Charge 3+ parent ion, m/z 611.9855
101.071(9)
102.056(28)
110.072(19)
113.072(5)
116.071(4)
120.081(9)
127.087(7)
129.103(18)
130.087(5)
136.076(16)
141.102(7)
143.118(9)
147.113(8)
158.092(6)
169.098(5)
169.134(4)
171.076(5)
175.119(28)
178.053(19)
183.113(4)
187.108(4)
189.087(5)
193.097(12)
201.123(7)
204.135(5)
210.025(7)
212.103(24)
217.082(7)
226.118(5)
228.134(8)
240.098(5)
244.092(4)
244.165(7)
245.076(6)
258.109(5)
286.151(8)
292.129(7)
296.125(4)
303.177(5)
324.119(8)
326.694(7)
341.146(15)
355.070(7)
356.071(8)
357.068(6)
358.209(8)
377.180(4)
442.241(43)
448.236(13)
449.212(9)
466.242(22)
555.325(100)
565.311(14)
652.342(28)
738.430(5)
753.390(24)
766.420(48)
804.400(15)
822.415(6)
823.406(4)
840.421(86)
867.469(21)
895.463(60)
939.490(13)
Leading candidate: (+57.02)-RIDLPNEVSTSVYQR, probability 70%
Assignments: 175.119 y1 | 303.177 y2 | 466.242 y3 | 565.311 y4 | 652.342 y5 | 753.390 y6 | 840.421 y7 | 939.490 y8 | 442.241 b3 | 555.325 b4 | 326.694 b5(2+) | 766.420 b6 | 895.463 b7 | 448.236 b7(2+) | 158.092 y1-17 | 286.151 y2-17 | 449.212 y3-17 | 822.415 y7-18 | 738.430 a6 | 867.469 a7 | 169.098 int. VS-18 | 171.076 int. ST-18 | 187.108 int. VS | 189.087 int. ST | 212.103 int. PN | 244.092 int. NE | 292.129 int. YQ | 341.146 int. PNE | 101.071 immonium Q | 102.056 immonium E | 136.076 immonium Y

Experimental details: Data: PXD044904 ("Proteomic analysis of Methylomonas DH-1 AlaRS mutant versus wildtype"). The specimen is from Methylomonas sp. Cell lysate proteins (100 µg) in TEAB reduced with DTT, alkylated with IAA, trypsin-digested, desalted on Oasis HLB; nanoLC on PepMap C18 50 cm, 130 min gradient; Q Exactive Plus positive mode, data-dependent top 12. Sample details: strain: DH-1; material: cells; medium: nitrate mineral salts medium with 20% methane. Proteins were proteolysed with trypsin. These are HCD spectra acquired on Q Exactive Plus.